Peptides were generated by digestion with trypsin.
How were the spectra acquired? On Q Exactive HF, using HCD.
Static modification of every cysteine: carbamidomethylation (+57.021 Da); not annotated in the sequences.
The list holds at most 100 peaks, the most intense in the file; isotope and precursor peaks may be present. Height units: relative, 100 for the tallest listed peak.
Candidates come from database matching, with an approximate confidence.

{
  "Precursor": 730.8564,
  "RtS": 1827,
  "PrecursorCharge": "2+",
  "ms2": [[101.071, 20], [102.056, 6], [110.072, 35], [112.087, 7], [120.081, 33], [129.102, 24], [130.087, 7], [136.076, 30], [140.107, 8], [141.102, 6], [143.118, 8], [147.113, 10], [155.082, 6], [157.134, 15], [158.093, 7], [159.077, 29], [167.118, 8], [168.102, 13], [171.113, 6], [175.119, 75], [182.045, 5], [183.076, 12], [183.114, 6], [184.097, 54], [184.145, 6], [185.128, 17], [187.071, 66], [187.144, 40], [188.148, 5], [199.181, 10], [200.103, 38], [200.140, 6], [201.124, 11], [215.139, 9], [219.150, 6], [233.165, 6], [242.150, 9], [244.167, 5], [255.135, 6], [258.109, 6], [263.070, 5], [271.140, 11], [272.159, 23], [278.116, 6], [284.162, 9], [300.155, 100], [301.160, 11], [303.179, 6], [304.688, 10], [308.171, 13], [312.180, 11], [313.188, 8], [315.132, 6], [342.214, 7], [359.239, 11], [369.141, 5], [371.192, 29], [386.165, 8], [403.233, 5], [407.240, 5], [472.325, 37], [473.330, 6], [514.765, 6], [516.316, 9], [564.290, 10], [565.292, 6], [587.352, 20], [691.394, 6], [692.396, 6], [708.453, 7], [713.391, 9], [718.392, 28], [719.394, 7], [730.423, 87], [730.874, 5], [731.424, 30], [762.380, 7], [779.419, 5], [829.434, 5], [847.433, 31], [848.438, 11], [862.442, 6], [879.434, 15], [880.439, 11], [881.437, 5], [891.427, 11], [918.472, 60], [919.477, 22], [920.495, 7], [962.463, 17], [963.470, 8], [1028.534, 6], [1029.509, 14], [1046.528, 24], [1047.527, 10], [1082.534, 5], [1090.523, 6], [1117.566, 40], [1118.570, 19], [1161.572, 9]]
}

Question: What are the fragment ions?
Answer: Imm-Q = 101.071; Imm-E = 102.056; Imm-R-NH3 = 112.087; y1-NH3 = 158.093; a2 = 159.077; y1 = 175.119; b2 = 187.071; internal AQA = 271.140; a3 = 272.159; b3 = 300.155; b3 isotope = 301.160; internal IAQ = 313.188; b4 = 371.192; y2 = 403.233; y3 = 516.316; y5 = 762.380; y6 = 891.427; y7 = 962.463; y7 isotope = 963.470; y8 = 1090.523; y9 = 1161.572

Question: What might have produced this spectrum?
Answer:
  DAIAQAEMDLK(succ)R | firm, 99%

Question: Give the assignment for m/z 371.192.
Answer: Ion b4 is the peak at m/z 371.192: the first 4 residues (DAIA), charge 1+.

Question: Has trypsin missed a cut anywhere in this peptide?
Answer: There are none.